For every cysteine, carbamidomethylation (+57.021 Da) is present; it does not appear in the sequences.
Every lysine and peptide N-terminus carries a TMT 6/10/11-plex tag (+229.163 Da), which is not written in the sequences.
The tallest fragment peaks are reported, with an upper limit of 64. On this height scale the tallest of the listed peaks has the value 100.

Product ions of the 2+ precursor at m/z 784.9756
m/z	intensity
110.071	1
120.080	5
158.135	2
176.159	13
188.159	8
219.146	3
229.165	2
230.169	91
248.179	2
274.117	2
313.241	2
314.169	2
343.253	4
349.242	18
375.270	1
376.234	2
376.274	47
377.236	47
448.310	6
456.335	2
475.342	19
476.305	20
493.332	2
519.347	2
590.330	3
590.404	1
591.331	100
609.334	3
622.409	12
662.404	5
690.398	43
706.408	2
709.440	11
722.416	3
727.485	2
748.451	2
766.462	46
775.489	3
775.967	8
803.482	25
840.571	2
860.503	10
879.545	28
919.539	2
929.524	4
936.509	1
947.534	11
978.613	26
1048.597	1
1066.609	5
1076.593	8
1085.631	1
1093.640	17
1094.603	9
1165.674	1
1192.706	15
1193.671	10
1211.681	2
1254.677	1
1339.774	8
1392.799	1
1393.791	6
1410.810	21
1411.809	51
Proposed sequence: FVDVIGSFVK
Confidence: 99%
Formula: C70[13C]8H123N13[15N]2O18
Error: -0.8 ppm
Explained intensity: 80%
Backbone bonds with an ion: 9 of 9
Source protein: Uncharacterized protein (NEMVEDRAFT_v1g247373, A7STU3)
Location: 990-999
Assigned peaks: y1 at 376.274; y2 at 475.342; y3 at 622.409; y4 at 709.440; y5 at 766.462; y6 at 879.545; y7 at 978.613; y8 at 1093.640; y9 at 1192.706; b1 at 377.236; b2 at 476.305; b3 at 591.331; b4 at 690.398; b5 at 803.482; b6 at 860.503; b7 at 947.534; b8 at 1094.603; b9 at 1193.671; y5-H2O at 748.451; b7-H2O at 929.524; b8-H2O at 1076.593; a1 at 349.242; a2 at 448.310; a4 at 662.404; a5 at 775.489; a7 at 919.539; a8 at 1066.609; a9 at 1165.674; precursor-H2O++ at 775.967; VDV internal at 314.169; immonium F at 120.080; tag ion at 230.169

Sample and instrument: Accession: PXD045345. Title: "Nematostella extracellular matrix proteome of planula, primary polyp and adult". Sample: Nematostella vectensis. Mesoglea decellularized with N-lauryl-sarcosinate and water washes; proteins solubilized in 1 M DTT at 90 °C, TCA precipitated, SP3 trypsin digestion, TMT10plex labelling pooled as TMT9plex, offline high pH RP fractionation, LC-MS/MS on Q Exactive. The proteins underwent trypsin digestion. What were the spectra measured on? Q Exactive.